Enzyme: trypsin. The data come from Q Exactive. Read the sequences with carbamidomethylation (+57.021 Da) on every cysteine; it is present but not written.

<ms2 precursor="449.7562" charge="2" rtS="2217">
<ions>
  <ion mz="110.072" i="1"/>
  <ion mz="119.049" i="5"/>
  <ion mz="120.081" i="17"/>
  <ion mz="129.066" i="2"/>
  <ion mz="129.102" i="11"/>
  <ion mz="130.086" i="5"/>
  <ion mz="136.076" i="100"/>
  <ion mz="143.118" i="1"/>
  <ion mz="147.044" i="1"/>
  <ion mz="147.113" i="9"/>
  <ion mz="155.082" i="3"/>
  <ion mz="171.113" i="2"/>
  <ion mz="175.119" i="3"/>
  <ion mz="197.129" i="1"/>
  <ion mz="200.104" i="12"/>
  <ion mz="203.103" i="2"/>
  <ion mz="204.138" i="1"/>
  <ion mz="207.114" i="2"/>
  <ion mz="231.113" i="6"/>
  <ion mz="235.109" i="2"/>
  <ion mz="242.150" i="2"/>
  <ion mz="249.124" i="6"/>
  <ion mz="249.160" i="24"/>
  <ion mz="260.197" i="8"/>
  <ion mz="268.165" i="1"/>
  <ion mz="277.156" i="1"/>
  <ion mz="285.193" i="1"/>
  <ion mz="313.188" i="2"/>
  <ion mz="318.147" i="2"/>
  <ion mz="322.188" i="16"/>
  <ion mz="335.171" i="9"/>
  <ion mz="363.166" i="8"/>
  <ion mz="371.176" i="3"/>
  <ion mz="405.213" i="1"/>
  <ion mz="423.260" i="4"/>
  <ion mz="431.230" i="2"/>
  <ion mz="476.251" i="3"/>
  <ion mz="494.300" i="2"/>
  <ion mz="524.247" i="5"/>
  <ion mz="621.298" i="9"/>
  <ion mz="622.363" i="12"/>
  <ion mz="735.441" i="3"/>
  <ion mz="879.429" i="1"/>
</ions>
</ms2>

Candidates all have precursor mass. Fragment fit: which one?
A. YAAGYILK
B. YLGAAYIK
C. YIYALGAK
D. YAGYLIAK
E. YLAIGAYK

B = YLGAAYIK.

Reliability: 99%
Labelled peaks: 129.066 = int(GA); 129.102 = y1-H2O; 130.086 = y1-NH3; 136.076 = Imm-Y; 143.118 = int(LG-CO); 147.113 = y1; 171.113 = int(LG); 200.104 = int(GAA); 207.114 = int(AY-CO); 235.109 = int(AY); 242.150 = int(LGA); 249.160 = a2; 260.197 = y2; 277.156 = b2; 313.188 = int(LGAA); 363.166 = int(GAAY); 405.213 = b4; 423.260 = y3; 476.251 = b5; 494.300 = y4; 621.298 = b6-H2O; 735.441 = y7